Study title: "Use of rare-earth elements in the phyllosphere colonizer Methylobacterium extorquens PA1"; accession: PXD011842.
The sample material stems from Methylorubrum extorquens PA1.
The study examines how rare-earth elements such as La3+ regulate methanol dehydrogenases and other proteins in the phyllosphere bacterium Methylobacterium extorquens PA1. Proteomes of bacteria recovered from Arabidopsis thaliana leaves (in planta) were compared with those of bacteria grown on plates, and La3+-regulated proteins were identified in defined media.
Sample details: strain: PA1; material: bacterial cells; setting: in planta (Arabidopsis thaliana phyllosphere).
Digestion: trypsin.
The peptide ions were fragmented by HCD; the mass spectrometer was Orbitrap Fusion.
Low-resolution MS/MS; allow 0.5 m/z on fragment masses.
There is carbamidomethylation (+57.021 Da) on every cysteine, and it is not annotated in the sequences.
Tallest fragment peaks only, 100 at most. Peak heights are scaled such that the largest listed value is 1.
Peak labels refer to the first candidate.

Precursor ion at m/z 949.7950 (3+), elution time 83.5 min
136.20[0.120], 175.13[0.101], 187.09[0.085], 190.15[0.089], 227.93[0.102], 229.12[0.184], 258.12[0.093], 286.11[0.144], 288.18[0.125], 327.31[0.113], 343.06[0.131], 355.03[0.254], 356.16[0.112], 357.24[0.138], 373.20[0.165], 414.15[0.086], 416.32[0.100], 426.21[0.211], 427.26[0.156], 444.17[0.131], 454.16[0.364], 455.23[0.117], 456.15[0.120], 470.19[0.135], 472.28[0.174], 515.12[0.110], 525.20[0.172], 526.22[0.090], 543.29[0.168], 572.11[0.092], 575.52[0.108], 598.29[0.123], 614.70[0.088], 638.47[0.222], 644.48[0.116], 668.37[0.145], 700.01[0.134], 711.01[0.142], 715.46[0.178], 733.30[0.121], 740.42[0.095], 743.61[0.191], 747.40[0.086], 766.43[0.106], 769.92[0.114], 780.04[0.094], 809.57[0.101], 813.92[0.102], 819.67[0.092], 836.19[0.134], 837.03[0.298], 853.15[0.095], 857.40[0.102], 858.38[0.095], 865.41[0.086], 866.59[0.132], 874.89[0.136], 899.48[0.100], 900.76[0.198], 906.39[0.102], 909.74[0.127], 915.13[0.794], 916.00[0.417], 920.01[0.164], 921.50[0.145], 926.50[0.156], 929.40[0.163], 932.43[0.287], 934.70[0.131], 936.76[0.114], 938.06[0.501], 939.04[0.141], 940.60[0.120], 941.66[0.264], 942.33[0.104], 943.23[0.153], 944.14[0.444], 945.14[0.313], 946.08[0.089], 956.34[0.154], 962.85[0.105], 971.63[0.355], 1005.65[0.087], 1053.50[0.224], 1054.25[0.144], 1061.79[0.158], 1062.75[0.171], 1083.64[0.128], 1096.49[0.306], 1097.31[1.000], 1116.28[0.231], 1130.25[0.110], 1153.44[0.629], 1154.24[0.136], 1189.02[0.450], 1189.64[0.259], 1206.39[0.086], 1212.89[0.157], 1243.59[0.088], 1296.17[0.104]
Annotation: 915.13: y16 2+ | 971.63: y17 2+ | 1096.49: y19 2+ | 1153.44: y20 2+ | 1189.02: y21 2+ | 866.59: y15 2+ or b16 2+ | 1116.28: y10 or b11
Top candidate: EGADVAISYLPDEQKDAEAVGNWIEK (0.99)
Modified residues: none
Molecular formula: C125H191N31O45
Monoisotopic mass: 2846.3610 Da
Precursor error: +0.8 ppm
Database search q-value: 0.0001
Neutral mass: 2846.363 Da